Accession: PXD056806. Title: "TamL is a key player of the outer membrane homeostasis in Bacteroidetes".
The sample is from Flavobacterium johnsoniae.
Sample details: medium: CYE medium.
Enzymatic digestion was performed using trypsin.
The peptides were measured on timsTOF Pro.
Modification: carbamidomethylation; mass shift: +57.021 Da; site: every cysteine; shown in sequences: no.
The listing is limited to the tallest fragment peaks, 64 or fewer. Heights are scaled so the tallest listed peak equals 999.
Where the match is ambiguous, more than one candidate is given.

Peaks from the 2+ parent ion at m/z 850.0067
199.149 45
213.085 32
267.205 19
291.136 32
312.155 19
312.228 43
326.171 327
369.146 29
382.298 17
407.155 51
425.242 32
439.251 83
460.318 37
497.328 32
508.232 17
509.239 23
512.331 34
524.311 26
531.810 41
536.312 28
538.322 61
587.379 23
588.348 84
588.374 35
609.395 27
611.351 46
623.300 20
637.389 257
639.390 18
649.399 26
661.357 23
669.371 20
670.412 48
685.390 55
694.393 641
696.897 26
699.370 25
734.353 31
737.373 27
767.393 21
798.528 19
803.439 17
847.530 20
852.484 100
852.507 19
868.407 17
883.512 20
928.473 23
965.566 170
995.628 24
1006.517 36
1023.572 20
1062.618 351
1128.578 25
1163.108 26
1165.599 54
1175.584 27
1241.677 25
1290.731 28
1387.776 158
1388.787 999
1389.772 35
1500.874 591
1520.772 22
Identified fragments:
460.318 y4
588.374 y5
852.484 y7
965.566 y8
1062.618 y9
531.810 y9++
588.348 y10++
1290.731 y11
1387.776 y12
694.393 y12++
1500.874 y13
312.228 b3
524.311 b5
637.389 b6
847.530 b8
685.390 y12-H2O++
609.395 a6
213.085 internal PD
326.171 internal IPD
425.242 internal VIPD
536.312 internal PDLPI
699.370 internal PDLPIY
Candidate: VVIPDLPIYTQSILK
Certainty: very high, 99%
Mods: none; Monoisotopic mass: 1697.9968 Da; Error: +1.2 ppm; Explained intensity: 59%; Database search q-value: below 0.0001; Order taken from the database: Y9-T10, S12-K15